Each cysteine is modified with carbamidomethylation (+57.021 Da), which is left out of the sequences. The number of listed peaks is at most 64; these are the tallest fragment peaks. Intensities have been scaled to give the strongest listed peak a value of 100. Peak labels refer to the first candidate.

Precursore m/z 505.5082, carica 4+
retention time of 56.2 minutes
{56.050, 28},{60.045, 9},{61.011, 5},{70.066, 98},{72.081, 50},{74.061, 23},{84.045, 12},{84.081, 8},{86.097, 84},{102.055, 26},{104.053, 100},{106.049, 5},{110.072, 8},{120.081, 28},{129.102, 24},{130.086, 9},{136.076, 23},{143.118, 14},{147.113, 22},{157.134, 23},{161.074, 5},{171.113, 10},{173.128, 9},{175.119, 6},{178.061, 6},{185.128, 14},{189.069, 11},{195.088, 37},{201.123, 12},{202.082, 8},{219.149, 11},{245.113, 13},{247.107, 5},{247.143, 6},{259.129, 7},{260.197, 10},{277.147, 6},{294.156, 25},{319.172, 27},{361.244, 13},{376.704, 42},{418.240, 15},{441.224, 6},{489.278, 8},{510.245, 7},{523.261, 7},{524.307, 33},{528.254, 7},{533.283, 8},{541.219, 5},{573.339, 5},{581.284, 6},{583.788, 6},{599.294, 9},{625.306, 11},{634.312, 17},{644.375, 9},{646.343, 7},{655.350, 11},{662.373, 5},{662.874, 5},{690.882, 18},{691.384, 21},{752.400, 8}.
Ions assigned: 60.045 -> imm(S), 70.066 -> imm(P), 72.081 -> imm(V), 74.061 -> y1(2+), 84.045 -> imm(E-H2O), 84.081 -> imm(K-NH3), 86.097 -> imm(L/I), 102.055 -> imm(E), 104.053 -> imm(M), 110.072 -> imm(H), 120.081 -> imm(F), 129.102 -> y1-H2O, 130.086 -> y1-NH3, 136.076 -> imm(Y), 147.113 -> y1, 195.088 -> b2, 219.149 -> int(VF-CO), 247.143 -> int(VF), 260.197 -> y2, 294.156 -> b3, 319.172 -> y5-H2O(2+), 361.244 -> y3, 376.704 -> y6(2+), 441.224 -> b4, 510.245 -> b5-H2O, 524.307 -> y4, 528.254 -> b5, 581.284 -> b6-H2O, 583.788 -> b11(2+), 599.294 -> b6, 625.306 -> b12-H2O(2+), 634.312 -> b12(2+), 646.343 -> y11(2+), 655.350 -> y5, 752.400 -> y6
Top hit: GHVFSAEQRPGTPMYTLK
Confidence in the match: high
Alternative assignments: none
Error: -0.3 ppm | Explained intensity: 74% | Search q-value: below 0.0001 | Protein: Elongation factor 2 (CNAG_06840, J9VJJ6) | Taxon: Cryptococcus neoformans | Neutral mass: 2018.004 Da | Order not fixed by the main ion series: G1-H2, Q8-G11

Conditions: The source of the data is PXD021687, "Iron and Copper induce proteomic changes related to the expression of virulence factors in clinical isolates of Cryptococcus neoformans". Organism: Cryptococcus neoformans VNI. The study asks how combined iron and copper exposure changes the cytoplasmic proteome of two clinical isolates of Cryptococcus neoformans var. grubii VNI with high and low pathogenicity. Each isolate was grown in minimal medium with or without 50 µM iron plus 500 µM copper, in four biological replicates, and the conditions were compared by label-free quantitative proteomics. Experimental condition: strain: clinical isolate 2807 (VNI); material: cytoplasmic protein extract of yeast cells; medium: minimal medium. Peptides were generated by digestion with trypsin. Recorded on Q Exactive HF.